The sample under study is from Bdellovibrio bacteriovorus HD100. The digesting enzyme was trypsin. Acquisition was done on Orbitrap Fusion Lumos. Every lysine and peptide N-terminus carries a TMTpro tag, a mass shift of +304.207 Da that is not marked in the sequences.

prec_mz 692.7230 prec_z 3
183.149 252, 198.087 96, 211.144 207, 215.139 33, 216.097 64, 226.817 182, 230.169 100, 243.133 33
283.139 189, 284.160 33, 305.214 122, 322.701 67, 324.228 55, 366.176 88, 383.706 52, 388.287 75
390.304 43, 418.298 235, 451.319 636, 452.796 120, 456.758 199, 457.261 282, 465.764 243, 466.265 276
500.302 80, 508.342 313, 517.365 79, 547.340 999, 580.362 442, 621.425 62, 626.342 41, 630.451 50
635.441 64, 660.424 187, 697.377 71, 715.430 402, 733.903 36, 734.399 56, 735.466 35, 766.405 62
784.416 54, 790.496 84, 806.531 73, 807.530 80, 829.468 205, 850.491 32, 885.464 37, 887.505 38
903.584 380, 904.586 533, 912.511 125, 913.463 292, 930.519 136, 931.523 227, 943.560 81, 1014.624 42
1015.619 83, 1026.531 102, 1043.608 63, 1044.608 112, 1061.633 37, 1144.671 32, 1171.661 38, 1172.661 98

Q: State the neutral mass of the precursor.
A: 2075.147 Da, the result of (m/z minus 1.00728) times 3.

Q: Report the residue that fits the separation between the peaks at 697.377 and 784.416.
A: That is a gap of 87.039, so it matches serine (S) (residue mass 87.032).

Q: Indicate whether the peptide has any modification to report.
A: None.

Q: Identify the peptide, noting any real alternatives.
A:
- FSSASEILSDNLGK	99%

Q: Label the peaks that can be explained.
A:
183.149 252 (none), 198.087 96 (none), 211.144 207 (none), 215.139 33 (none), 216.097 64 (none), 226.817 182 (none), 230.169 100 (none), 243.133 33 (none)
283.139 189 (none), 284.160 33 (none), 305.214 122 (cleaved tag), 322.701 67 (none), 324.228 55 (none), 366.176 88 (none), 383.706 52 (none), 388.287 75 (none)
390.304 43 (none), 418.298 235 (none), 451.319 636 (y1), 452.796 120 (none), 456.758 199 (none), 457.261 282 (none), 465.764 243 (none), 466.265 276 (none)
500.302 80 (none), 508.342 313 (y2), 517.365 79 (none), 547.340 999 (none), 580.362 442 (none), 621.425 62 (y3), 626.342 41 (b3), 630.451 50 (none)
635.441 64 (none), 660.424 187 (none), 697.377 71 (b4), 715.430 402 (none), 733.903 36 (none), 734.399 56 (none), 735.466 35 (y4), 766.405 62 (b5-H2O)
784.416 54 (b5), 790.496 84 (none), 806.531 73 (none), 807.530 80 (none), 829.468 205 (none), 850.491 32 (y5), 885.464 37 (a6), 887.505 38 (none)
903.584 380 (none), 904.586 533 (none), 912.511 125 (none), 913.463 292 (b6), 930.519 136 (none), 931.523 227 (none), 943.560 81 (none), 1014.624 42 (none)
1015.619 83 (none), 1026.531 102 (b7), 1043.608 63 (none), 1044.608 112 (none), 1061.633 37 (none), 1144.671 32 (none), 1171.661 38 (none), 1172.661 98 (none)
Further peaks fit a co-eluting peptide: LEPANTLQPILEK/3 at m/z 692.08, with b2 547.340, y2 580.362, b4 715.430, y4 806.531, b5 829.468, y5 903.584, b6 930.519, b7 1043.608, b8 1171.661